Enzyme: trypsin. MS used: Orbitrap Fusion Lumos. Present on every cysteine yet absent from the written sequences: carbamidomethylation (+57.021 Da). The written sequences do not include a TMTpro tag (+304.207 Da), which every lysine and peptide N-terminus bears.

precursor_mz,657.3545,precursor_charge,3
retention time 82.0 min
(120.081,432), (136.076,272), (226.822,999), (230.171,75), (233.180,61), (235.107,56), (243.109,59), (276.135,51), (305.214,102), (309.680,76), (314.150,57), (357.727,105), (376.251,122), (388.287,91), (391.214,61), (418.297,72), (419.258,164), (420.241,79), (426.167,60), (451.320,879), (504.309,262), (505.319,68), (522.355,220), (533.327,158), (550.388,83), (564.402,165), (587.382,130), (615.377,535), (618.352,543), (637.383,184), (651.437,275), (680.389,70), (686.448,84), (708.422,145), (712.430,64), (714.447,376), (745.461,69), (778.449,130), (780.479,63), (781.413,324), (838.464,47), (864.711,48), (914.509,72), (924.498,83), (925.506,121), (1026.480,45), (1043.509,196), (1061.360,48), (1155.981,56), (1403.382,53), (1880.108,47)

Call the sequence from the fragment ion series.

From precursor m/z 657.3545 and charge 3+, the neutral mass comes to 1969.042 Da.

The y ions, taken from the C-terminus, build up from water plus a proton (19.018):
y1 451.320: +432.302 = K(+304.21)
y2 564.402: +113.082 = L/I
y3 651.437: +87.035 = S
y4 780.479: +129.042 = E
Whole peptide (MH+) minus the last y ion: 1189.57 = an unassigned stretch

b ladder (N-terminus first), start = proton (1.007):
b1 376.251: +375.244 = A with the terminal +304.21
b2 504.309: +128.058 = Q
b3 618.352: +114.043 = N
b4 781.413: +163.061 = Y
b6 1043.509: +262.096 = a gap (could be D + F, or M + M, in either order)

From b 1043.509, y 780.479 and the neutral mass: 147.07 = F

From these steps alone: AQNY{262.096}FESLK. Each L may be isoleucine.

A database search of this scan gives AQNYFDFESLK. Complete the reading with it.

262.096: FD, 262.095 by calculation
Whole peptide: calculated 1969.044 Da, measured 1969.042.

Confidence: 99%
Peak annotations: 451.320 is y1; 618.352 is b3; 120.081 is imm. F; 781.413 is b4; 651.437 is y3; 136.076 is imm. Y; 504.309 is b2; 1043.509 is b6; 564.402 is y2; 376.251 is b1; 305.214 is cleaved tag; 780.479 is y4; 426.167 is internal YFD; 243.109 is internal QN; 1026.480 is b6-NH3